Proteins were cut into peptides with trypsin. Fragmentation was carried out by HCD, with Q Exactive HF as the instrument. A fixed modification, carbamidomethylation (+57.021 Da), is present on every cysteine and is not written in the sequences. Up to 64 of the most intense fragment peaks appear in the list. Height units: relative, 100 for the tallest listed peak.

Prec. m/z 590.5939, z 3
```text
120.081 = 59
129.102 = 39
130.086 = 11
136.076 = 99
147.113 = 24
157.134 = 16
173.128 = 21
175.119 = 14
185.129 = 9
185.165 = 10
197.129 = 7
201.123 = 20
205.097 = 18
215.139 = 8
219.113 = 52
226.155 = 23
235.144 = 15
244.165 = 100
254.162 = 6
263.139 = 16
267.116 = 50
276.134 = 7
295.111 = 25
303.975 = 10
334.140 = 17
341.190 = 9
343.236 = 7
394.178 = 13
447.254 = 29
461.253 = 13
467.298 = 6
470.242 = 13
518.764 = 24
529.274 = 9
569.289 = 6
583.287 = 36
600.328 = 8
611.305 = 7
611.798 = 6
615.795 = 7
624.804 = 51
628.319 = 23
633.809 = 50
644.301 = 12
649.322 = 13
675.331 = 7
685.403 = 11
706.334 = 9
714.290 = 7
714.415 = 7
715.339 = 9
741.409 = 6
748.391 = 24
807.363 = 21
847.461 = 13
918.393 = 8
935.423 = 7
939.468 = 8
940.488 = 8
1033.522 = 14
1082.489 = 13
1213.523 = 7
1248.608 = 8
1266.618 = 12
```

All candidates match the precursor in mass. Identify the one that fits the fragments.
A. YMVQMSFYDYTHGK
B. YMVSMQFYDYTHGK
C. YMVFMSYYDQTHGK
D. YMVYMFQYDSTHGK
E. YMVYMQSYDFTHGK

The answer is D, YMVYMFQYDSTHGK. Count of matched b and y ions: 4 for A, 4 for B, 4 for C, 10 for D and 6 for E.

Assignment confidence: near certain
Annotated peaks:
mz,ion
120.081,F immonium
129.102,y1-H2O
130.086,y1-NH3
136.076,Y immonium
147.113,y1
267.116,a2
295.111,b2
341.190,y3
394.178,b3
529.274,y5
644.301,y6
807.363,y7
918.393,y8-NH3
935.423,y8
1082.489,y9
1213.523,y10